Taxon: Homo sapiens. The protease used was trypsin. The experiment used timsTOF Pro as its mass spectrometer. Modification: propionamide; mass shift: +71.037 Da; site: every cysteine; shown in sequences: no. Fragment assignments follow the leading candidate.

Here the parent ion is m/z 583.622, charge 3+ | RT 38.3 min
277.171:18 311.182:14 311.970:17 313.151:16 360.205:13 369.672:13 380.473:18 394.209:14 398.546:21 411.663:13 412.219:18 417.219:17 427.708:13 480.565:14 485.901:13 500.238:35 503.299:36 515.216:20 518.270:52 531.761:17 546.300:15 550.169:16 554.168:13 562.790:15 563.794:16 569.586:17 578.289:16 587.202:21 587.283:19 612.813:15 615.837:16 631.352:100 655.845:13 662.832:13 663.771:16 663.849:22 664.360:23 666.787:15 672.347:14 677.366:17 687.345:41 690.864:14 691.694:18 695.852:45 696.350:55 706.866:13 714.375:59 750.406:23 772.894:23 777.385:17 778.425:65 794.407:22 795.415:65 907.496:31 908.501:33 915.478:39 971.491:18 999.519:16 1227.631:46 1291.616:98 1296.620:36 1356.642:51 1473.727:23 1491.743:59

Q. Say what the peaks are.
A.
360.205 → y3
417.219 → y4
518.270 → y5
631.352 → y6
778.425 → y7
915.478 → y8
531.761 → y9^2
1291.616 → y11
695.852 → y12^2
1491.743 → y13
587.283 → y10-17^2
1227.631 → y11-64
663.849 → y12-64^2
687.345 → y12-17^2
1473.727 → y13-18
772.894 → y14-18^2
696.350 → y12^2 iso1

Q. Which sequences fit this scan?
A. DAATVTQM(+15.99)HFLTGQGR
Estimated probability: 99%

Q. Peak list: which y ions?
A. y3, y4, y5, y6, y7, y8, y9, y11, y12 and y13.